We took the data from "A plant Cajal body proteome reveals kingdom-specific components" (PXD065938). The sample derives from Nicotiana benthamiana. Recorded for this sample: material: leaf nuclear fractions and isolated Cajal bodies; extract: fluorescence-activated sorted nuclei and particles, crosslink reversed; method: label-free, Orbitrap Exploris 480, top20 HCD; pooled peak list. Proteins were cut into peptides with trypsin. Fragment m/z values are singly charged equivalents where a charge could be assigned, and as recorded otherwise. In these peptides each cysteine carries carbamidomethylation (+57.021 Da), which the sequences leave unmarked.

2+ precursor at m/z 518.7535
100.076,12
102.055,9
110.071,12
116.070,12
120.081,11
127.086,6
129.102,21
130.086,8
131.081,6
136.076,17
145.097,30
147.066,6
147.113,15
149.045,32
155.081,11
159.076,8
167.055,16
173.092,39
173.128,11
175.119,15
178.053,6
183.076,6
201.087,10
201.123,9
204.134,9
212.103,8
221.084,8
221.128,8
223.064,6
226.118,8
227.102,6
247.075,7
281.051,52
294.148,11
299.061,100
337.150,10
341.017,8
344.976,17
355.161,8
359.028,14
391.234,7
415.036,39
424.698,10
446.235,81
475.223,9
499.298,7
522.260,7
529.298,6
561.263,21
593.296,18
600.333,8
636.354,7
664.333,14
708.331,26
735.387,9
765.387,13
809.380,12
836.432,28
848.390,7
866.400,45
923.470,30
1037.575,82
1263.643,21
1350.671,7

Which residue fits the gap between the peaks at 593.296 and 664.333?
That is a gap of 71.037, so it matches alanine (A) (residue mass 71.037).

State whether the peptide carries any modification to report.
Yes, oxidation on M9.

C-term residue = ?
Lysine (K)

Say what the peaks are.
y1 = 147.113 | y2 = 294.148 | y4 = 522.260 | y5 = 593.296 | y6 = 664.333 | y7 = 765.387 | b2 = 201.087 | y1-18 = 129.102 | y1-17 = 130.086 | y5-64 = 529.298 | y6-64 = 600.333 | b2-18 = 183.076 | b4-18 = 355.161 | a1 = 102.055 | a2 = 173.092

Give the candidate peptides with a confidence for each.
EAATAALDM(ox)K
Est. probability: 99%

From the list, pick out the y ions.
y1, y2, y4, y5, y6 and y7.

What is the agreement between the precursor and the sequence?
Theoretical m/z = 518.7526, thus error = +1.7 ppm.

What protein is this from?
DNA-directed RNA polymerase subunit (LOC104238299, A0A1U7XFT6, Nicotiana sylvestris), residues 896 to 905; the same sequence is also encoded elsewhere (other genes: 2).

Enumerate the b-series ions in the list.
b2.